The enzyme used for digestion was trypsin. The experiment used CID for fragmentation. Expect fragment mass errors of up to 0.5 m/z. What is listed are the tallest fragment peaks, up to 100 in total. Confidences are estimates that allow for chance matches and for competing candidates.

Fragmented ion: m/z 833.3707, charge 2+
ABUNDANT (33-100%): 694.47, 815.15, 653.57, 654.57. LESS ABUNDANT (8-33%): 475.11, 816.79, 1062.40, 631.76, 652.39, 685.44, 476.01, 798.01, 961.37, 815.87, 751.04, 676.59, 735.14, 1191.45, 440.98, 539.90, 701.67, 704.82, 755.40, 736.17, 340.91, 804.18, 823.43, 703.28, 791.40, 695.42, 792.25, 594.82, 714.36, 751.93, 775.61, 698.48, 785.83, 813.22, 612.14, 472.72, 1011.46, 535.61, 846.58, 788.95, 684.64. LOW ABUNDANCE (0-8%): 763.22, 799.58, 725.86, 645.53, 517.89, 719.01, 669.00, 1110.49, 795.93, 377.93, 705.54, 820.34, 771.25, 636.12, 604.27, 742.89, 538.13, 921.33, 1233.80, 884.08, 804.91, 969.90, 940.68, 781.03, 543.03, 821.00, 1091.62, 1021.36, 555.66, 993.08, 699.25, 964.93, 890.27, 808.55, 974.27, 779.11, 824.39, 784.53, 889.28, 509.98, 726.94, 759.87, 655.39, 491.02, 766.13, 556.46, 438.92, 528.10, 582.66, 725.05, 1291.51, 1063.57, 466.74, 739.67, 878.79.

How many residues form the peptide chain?
Number of residues: 14.

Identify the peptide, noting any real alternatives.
{"YDPVETDSNNVQER": "firm, 99%"}

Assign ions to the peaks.
mz,ion
694.47,y(12)²⁺
475.11,b(4)
1062.40,y(9)
961.37,y(8)
1191.45,y(10)
820.34,b(7)
604.27,b(5)
1021.36,b(9)
889.28,b(8)-H2O
1063.57,y(9)+i

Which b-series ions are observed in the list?
b4, b5, b7 and b9.

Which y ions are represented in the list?
y8, y9, y10 and y12.